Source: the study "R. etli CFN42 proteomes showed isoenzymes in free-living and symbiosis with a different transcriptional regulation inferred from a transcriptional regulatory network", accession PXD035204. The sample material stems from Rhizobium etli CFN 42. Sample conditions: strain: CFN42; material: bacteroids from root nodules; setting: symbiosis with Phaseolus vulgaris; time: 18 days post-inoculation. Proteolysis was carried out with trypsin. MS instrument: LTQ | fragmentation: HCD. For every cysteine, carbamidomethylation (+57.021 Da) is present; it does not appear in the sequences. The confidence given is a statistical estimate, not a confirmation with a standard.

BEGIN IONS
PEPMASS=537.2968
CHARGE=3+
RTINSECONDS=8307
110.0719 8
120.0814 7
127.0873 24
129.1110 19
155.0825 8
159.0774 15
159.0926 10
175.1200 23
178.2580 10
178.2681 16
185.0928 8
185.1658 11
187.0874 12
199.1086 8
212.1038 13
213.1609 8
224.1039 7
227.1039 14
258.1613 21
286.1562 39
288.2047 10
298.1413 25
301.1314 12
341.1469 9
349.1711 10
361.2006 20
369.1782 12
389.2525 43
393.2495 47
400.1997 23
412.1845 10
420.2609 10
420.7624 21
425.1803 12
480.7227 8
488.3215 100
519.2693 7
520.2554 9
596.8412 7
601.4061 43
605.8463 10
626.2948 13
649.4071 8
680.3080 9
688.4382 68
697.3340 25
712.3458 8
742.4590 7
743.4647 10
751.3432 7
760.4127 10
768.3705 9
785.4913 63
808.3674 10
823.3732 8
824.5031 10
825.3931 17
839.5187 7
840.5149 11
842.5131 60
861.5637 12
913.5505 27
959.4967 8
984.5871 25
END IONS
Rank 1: VWNPEAAGPSIVTLR (confidence 0.99)
PTMs: none; Elemental formula: C73H116N20O21; Precursor mass error: +3.8 ppm; Matched intensity: 76%; Cleavages seen: 12 of 14; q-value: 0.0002; Precursor neutral mass: 1608.869 Da; Order not fixed by the main ion series: V1-W2, P4-E5
Ions assigned:
y4: 488.3215
y6: 688.4382
y7: 785.4913
y8: 842.5131
y7^2: 393.2495
y3: 389.2525
y5: 601.4061
b2: 286.1562
y9: 913.5505
internal PEA: 298.1413
y10: 984.5871
b6: 697.3340
internal GP-CO: 127.0873
y1: 175.1200
b3: 400.1997
a2: 258.1613
b8: 825.3931
internal PE: 227.1039
b5: 626.2948
internal NP: 212.1038
internal WN: 301.1314
internal PEAA: 369.1782
internal IV-CO: 185.1658
internal NPEA: 412.1845
y12^2: 605.8463
imm(W): 159.0926
y8-H2O: 824.5031
y2: 288.2047
b8-NH3: 808.3674
internal NPE: 341.1469
b7: 768.3705
b6-NH3: 680.3080
internal IV: 213.1609
internal GP: 155.0825
internal PS: 185.0928
internal PE-CO: 199.1086
y12-H2O^2: 596.8412
b7-NH3: 751.3432